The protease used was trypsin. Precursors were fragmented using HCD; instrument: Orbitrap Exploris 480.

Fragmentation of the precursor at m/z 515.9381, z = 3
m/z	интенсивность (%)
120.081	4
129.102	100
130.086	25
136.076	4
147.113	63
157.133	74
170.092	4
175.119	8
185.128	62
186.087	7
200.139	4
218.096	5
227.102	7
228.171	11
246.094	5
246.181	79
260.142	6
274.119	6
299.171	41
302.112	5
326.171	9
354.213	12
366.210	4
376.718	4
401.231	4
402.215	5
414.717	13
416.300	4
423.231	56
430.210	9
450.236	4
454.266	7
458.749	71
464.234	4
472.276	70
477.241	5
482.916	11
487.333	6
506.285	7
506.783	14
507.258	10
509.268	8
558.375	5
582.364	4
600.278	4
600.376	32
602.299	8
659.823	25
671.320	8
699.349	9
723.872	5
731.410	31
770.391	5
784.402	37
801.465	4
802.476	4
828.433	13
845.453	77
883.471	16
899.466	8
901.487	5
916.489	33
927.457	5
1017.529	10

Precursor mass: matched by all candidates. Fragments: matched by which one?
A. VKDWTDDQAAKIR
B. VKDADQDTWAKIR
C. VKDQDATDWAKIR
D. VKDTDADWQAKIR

Answer: A
Compare the matched b and y ions: 14 for A, 9 for B, 7 for C and 10 for D.

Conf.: 0.99
Fragment assignments: y1 (175.119), y3-17^2 (200.139), b2 (228.171), b3-17 (326.171), y7^2 (401.231), y3 (416.300), y8-17^2 (450.236), y8^2 (458.749), y12^3 (482.916), y4 (487.333), y9^2 (509.268), y5 (558.375), y10^2 (602.299), y11^2 (659.823), y12^2 (723.872), y7 (801.465), y8-17 (899.466), y8 (916.489), y9 (1017.529)